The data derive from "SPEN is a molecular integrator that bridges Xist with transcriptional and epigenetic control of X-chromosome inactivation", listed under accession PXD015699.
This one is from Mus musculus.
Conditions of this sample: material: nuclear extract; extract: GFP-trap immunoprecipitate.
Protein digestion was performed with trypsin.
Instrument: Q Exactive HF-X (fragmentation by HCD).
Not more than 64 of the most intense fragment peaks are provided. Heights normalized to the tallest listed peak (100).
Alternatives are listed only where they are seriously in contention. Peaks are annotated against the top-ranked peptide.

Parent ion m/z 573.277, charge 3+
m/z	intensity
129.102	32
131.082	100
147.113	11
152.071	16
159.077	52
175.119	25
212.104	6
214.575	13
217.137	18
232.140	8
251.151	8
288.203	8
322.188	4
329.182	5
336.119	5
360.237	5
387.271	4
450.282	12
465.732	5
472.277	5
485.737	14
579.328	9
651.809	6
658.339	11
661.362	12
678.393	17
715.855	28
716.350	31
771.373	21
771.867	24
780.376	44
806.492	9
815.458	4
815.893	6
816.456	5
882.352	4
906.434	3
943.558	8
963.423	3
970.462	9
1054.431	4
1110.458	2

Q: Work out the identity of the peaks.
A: 147.113 [y1]; 450.282 [y3]; 579.328 [y4]; 678.393 [y5]; 806.492 [y6]; 943.558 [y7]; 472.277 [y7²⁺]; 658.339 [y10²⁺]; 715.855 [y11²⁺]; 780.376 [y12²⁺]; 815.893 [y13²⁺]; 159.077 [b2]; 129.102 [y1-H2O]; 661.362 [y5-NH3]; 771.373 [y12-H2O²⁺]; 771.867 [y12-NH3²⁺]; 131.082 [a2]

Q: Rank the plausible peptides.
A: {"SAEDENEHKVEFRK": "99%"}

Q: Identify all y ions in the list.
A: y1, y3, y4, y5, y6, y7, y10, y11, y12 and y13.

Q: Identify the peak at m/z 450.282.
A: The ion observed at m/z 450.282 is y3. It represents the last 3 residues (FRK), charge 1+.

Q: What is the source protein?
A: BTB/POZ domain-containing protein KCTD3 (Kctd3, Q8BFX3), residues 743 to 756.